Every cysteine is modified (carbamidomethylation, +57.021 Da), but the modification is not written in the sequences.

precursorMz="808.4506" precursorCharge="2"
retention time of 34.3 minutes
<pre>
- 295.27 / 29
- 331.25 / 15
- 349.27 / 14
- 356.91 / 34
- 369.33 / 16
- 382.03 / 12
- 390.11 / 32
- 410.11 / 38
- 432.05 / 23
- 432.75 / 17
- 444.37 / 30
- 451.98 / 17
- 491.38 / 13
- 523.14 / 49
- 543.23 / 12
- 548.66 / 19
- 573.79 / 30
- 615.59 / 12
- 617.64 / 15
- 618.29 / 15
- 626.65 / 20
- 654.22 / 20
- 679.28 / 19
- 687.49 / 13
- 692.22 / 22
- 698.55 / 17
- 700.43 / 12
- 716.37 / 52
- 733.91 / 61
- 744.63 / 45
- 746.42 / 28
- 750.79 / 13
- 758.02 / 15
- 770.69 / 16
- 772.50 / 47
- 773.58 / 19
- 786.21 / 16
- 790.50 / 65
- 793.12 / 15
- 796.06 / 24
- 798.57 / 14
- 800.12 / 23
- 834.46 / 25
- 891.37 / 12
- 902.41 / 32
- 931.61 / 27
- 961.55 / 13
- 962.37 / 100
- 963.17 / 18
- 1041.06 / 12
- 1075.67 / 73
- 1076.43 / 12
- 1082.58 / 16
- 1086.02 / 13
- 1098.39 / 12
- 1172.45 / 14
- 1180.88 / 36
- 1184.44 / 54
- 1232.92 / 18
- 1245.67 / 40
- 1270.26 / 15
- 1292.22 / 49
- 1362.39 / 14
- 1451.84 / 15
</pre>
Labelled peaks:
mz,ion
331.25,y3
432.05,y4
618.29,y6
746.42,y7
962.37,y9
1075.67,y10
1245.67,y12
716.37,y14^2+
654.22,b7
1184.44,b12
410.11,b5-H2O
523.14,b6-H2O
1451.84,b15-H2O
963.17,y9 iso1
Proposed peptide: ALEGGLLDTQSVTIAK
Conf.: near certain
Other possibilities: nothing close
Modified residues: none
Theoretical neutral mass: 1614.8829 Da
Matched intensity: 33%
Backbone bonds with an ion: 8 of 15
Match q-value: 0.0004
Source protein: Copper amine oxidase-like N-terminal domain-containing protein (CLNEO_01590, A0A136WHZ4)
Residues: 486-501
Taxon: Anaerotignum neopropionicum
Observed mass: 1614.887 Da
Residues the ladder does not order: A1-L2, E3-G4, G5-L6, D8-T9, S11-V12, I14-K16

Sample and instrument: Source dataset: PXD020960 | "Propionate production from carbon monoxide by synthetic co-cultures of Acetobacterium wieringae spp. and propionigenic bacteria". Species in the dataset: Acetobacterium wieringae and Anaerotignum neopropionicum DSM 3847. Sample conditions: strain: Acetobacterium wieringae strain JM + Anaerotignum neopropionicum DSM 3847; material: cell pellet; treatment: carbon monoxide with 20 mM acetate; medium: basal medium with 1 mM formate, 0.1 g/L yeast extract, 20 mM acetate, CO/N2/CO2 (50:30:20) headspace; time: day 15; extract: SDS lysate, in-gel trypsin digest; fraction: gel slice 1. Digestion: trypsin. Tandem mass spectra were obtained on LTQ Orbitrap by means of CID fragmentation. Fragments were measured at unit resolution, so match them within 0.5 m/z.